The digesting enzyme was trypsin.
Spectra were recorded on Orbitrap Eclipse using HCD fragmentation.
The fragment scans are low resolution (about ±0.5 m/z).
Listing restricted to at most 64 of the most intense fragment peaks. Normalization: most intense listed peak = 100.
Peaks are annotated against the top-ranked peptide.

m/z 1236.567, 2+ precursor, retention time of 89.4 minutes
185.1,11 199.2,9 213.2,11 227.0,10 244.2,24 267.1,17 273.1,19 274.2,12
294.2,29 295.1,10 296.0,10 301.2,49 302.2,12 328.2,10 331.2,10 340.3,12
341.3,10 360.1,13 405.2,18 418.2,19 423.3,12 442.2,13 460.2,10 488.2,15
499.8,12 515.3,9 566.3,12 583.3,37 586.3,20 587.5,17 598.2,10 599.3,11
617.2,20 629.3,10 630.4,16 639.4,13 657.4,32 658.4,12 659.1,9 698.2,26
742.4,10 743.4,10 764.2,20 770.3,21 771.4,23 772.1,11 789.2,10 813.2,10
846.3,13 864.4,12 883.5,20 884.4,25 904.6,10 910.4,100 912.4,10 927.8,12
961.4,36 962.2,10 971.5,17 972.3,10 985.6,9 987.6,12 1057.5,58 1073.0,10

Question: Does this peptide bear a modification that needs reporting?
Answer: The answer is yes: carbamidomethylation on C18.

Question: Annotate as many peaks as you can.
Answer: y2 (294.2), y3 (423.3), y4 (583.3), y5 (698.2), y6 (813.2), y7 (910.4), y8 (1057.5), b4 (460.2), b8 (846.3), b9 (961.4), y3-H2O (405.2), b4-H2O (442.2), a2 (244.2), b9 isotope (962.2)

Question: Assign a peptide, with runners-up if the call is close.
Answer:
* DRTSGTVEDDLIIFPDDC(cam)EFK (99%)

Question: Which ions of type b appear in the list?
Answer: b4, b8 and b9.

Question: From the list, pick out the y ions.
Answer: y2, y3, y4, y5, y6, y7 and y8.

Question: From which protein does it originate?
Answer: Proteasomal ubiquitin receptor ADRM1 (Adrm1, Q9JKV1), residues 63 to 83 (not unique: other genes encoding it, 1).

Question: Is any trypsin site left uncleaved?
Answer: 1, on the C-terminal side of R2.